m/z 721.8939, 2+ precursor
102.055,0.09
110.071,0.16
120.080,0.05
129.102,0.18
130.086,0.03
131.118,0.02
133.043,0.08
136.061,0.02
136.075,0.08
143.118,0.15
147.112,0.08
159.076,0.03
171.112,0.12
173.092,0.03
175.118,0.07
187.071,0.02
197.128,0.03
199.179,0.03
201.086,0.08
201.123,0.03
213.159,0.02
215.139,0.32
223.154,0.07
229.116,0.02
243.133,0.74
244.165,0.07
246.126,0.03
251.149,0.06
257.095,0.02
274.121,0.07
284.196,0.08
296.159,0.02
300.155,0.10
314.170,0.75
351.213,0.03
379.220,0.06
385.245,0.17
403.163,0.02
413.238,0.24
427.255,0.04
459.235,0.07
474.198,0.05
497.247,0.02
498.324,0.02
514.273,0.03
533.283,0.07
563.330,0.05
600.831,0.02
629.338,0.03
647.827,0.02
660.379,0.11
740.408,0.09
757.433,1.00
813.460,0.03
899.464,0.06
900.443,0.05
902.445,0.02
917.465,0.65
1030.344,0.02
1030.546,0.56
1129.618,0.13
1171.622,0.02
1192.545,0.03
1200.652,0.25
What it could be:
- LEAVLC[Carbamidomethyl]PPRYPK (99%)
Molecular formula: C66H107N17O17S | Mass error: -1.3 ppm | From protein: Chloride intracellular channel protein 1 (CLIC1, O00299) | Location: 84-95 | Species: Homo sapiens | Measured neutral mass: 1441.773 Da | Stretches of unproven order: L1-E2, R9-Y10
Peak identities: [(102.055, "Imm-E"), (129.102, "y1-H2O+"), (130.086, "y1-NH3+"), (133.043, "Imm-C(cam)"), (136.075, "Imm-Y"), (143.118, "internal AV-CO"), (147.112, "y1+"), (171.112, "internal AV"), (173.092, "internal EA-CO"), (201.086, "internal EA"), (213.159, "internal VL"), (215.139, "a2+"), (243.133, "b2+"), (244.165, "y2+"), (246.126, "internal LC[Carbamidomethyl]-CO"), (274.121, "internal LC[Carbamidomethyl]"), (284.196, "internal AVL"), (296.159, "b3-H2O+"), (300.155, "internal EAV"), (314.170, "b3+"), (351.213, "internal PPR"), (379.220, "y6++"), (385.245, "a4+"), (413.238, "b4+"), (459.235, "y7++"), (514.273, "internal PPRY"), (563.330, "y4+"), (600.831, "y10++"), (660.379, "y5+"), (740.408, "y6-NH3+"), (757.433, "y6+"), (900.443, "y7-NH3+"), (917.465, "y7+"), (1030.546, "y8+"), (1129.618, "y9+"), (1200.652, "y10+")]

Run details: Species of origin: Homo sapiens. Sample conditions: clinical group: rheumatoid arthritis; material: CD14+ monocytes; treatment: tocilizumab; time: 4 months; method: LC-MS/MS Q Exactive. Fragmentation used: HCD.